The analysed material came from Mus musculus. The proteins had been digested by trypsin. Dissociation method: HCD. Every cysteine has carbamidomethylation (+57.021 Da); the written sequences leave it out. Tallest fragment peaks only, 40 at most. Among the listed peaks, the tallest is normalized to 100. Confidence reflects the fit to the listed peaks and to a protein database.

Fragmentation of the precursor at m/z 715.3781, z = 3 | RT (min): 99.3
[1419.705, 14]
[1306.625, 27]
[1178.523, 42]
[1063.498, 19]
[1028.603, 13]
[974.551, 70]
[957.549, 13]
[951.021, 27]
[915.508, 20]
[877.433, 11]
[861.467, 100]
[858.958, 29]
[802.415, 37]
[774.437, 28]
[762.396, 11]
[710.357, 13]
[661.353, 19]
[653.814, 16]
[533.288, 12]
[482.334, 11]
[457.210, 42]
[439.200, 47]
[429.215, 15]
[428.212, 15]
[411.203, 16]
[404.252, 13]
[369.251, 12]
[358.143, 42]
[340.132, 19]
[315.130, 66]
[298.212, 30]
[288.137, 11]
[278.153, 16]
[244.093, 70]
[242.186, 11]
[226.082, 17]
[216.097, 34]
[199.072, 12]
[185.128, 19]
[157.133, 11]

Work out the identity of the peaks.
AL-CO internal (157.133), AL internal (185.128), a2 (216.097), b2-H2O (226.082), LK internal (242.186), b2 (244.093), y2 (278.153), ALI internal (298.212), b3 (315.130), ALIA internal (369.251), b4 (428.212), y11^2 (653.814), y12^2 (710.357), y14^2 (802.415), y15^2 (858.958), y7 (877.433), y16^2 (915.508), y17^2 (951.021), y9 (1063.498), y10 (1178.523), y11 (1306.625), y12 (1419.705)

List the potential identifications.
NEALIALLKDGEDLEELMK
Posterior probability: 99%

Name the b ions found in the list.
b2, b3 and b4.